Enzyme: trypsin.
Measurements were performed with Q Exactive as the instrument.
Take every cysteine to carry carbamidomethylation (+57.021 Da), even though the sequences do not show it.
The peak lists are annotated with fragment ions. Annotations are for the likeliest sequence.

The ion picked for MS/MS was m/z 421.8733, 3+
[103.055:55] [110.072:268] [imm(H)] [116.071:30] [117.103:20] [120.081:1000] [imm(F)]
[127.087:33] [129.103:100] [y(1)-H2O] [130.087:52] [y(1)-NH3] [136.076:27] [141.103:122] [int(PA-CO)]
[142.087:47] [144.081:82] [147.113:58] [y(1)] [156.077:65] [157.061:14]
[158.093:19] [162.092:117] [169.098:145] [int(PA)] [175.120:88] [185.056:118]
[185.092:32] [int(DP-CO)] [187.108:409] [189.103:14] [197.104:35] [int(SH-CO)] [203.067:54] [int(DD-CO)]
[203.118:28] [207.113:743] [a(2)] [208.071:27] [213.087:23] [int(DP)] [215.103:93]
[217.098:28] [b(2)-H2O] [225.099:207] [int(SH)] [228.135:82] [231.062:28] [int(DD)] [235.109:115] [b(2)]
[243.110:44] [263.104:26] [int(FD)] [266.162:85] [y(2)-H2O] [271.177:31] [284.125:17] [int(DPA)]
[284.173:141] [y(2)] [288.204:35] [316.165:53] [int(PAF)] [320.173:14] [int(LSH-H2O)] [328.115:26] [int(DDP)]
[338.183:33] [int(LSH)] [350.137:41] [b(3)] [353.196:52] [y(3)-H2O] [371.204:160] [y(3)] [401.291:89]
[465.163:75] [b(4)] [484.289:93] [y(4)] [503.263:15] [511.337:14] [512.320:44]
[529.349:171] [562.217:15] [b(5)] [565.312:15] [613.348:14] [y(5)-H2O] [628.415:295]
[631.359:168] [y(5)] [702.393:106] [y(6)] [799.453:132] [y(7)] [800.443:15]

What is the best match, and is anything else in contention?
SFDDPAFLSHK
Confidence: very strong, 99%

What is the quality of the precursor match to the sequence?
Error +3.9 ppm vs. calculated m/z 421.8717.

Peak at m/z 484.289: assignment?
Ion: y(4). m/z: 484.289. Corresponds to the last 4 residues (LSHK), charge 1+.

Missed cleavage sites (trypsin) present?
It has none.

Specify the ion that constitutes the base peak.
mz=120.081; ion=imm(F); description=the immonium ion of phenylalanine